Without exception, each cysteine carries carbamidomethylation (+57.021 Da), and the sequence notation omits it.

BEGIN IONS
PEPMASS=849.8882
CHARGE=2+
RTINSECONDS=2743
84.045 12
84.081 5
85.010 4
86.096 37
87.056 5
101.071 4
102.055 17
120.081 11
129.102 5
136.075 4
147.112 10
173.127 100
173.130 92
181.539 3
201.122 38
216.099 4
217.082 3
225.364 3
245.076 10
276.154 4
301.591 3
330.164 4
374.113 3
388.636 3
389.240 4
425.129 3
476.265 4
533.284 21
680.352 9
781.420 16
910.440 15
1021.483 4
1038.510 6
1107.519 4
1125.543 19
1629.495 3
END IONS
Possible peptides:
  SLEDESQETFGSLEK: 99%
Mods: none; Elemental formula: C71H111N17O31; Theoretical neutral mass: 1697.7632 Da; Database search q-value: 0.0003; Protein: Nestin (Nes, Q6P5H2); Position in protein: 1010-1024; Organism: Mus musculus; Order not shown by the fragments: S1-L2, D4-E5
Assigned peaks:
147.11	y1
276.15	y2
389.24	y3
476.27	y4
533.28	y5
680.35	y6
781.42	y7
910.44	y8
1038.51	y9
1125.54	y10
201.12	b2
330.16	b3
129.10	y1-18
1021.48	y9-17
1107.52	y10-18
173.13	a2
217.08	int ES
245.08	int ED
84.05	immonium E-18
84.08	immonium K-17
86.10	immonium L/I
101.07	immonium Q
102.06	immonium E
120.08	immonium F

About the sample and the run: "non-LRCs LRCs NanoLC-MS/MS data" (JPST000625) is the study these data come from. Sampled organism(s): Mus musculus. Recorded for this sample: material: neural progenitor cells (CD133+CD24–), lateral ganglionic eminence; genotype: Tet-on H2B-GFP transgenic; treatment: doxycycline pulse at E9.5; time: embryonic day 17.5. The protein sample was treated with trypsin for digestion. The measurements were made on Q Exactive.